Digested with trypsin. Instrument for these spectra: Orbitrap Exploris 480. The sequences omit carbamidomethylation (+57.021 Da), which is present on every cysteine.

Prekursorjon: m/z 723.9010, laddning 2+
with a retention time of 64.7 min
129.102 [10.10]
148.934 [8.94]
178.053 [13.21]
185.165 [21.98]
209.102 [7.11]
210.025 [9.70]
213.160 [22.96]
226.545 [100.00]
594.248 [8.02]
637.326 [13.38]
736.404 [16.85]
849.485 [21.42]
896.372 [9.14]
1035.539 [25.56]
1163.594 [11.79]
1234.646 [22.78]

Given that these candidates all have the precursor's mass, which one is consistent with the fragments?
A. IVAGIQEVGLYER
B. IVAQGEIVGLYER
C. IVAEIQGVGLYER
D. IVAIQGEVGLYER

The answer is B.

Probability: 0.99
Fragment annotation:
185.165,a2
213.160,b2
637.326,y5
736.404,y6
849.485,y7
1035.539,y9
1163.594,y10
1234.646,y11